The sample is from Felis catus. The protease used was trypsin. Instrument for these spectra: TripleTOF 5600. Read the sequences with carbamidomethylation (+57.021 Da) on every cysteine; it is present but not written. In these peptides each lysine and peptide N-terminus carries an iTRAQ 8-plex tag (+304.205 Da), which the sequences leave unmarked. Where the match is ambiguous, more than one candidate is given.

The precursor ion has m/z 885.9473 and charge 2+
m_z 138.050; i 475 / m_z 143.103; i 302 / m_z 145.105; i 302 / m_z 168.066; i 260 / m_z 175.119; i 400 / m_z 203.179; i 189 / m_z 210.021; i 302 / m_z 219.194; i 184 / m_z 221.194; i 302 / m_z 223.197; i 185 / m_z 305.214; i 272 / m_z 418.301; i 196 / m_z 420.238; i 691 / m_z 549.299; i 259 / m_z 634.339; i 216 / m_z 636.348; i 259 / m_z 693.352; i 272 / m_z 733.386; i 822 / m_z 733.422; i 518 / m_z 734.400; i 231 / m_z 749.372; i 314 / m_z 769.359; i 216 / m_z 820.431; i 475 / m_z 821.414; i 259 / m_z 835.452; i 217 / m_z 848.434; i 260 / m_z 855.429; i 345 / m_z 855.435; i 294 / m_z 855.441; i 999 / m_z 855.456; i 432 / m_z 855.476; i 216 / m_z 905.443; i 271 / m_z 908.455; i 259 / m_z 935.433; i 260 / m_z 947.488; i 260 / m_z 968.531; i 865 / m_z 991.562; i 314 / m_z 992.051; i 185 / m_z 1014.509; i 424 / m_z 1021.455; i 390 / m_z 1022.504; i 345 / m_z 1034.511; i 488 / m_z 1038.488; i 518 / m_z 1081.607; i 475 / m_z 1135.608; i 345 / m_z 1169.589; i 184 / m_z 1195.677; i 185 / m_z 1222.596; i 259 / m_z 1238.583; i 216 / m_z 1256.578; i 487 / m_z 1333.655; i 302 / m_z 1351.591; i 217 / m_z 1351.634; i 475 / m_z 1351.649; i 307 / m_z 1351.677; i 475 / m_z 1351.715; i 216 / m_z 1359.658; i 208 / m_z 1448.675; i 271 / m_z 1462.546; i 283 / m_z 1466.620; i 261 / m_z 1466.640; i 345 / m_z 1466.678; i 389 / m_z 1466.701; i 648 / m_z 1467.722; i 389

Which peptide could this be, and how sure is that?
DESTSVDMSLVQR
P(correct): 99%
Other possibilities: nothing close

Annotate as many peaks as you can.
ion	m/z
y1	175.119
intact tag	305.214
b1	420.238
y7	848.434
b6-H2O	905.443
y8	947.488
y9	1034.511
b7	1038.488
y11	1222.596
b9	1256.578
y12-H2O	1333.655
b10-H2O	1351.634
y12	1351.649